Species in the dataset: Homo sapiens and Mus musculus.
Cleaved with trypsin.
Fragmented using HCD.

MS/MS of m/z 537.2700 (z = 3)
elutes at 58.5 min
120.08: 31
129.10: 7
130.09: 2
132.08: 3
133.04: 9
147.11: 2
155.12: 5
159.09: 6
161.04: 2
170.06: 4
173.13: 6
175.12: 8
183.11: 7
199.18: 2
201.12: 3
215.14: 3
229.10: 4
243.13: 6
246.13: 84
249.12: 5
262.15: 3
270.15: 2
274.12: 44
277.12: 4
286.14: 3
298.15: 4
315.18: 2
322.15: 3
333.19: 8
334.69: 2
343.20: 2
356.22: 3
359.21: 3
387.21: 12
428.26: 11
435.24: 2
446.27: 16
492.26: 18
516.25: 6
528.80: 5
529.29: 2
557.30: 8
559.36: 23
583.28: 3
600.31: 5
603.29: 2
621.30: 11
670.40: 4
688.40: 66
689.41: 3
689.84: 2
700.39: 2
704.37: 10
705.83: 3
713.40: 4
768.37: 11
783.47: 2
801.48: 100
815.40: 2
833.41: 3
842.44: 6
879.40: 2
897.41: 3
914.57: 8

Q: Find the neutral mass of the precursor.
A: Neutral mass = 3 × (m/z − 1.00728) = 1608.788 Da.

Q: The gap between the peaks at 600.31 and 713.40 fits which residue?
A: Difference 113.09, in line with leucine or isoleucine (L/I) (residue mass 113.08).

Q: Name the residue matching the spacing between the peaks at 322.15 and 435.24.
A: It works out to 113.09, which fits leucine or isoleucine (L/I) (residue mass 113.08).

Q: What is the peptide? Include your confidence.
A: WKVGEIEFEGLM[+15.9949]R (prob. 0.99)

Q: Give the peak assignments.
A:
y1 175.12
y2 322.15
y3 435.24
y4 492.26
y5 621.30
y6 768.37
y7 897.41
b2 315.18
b5 600.31
b6 713.40
b7 842.44
y4-CH4SO 428.26
y5-CH4SO 557.30
y5-H2O 603.29
y6-CH4SO 704.37
y7-CH4SO 833.41
y7-H2O 879.40
b2-NH3 298.15
b5-NH3 583.28
F immonium 120.08
W immonium 159.09
Probable co-eluting peptide: C[+57.0215]LIEILASR (2+), giving y2 262.15, b2 274.12, y3 333.19, b3 387.21, y4 446.27, b4 516.25, y5 559.36, y6 688.40, y7 801.48, y8 914.57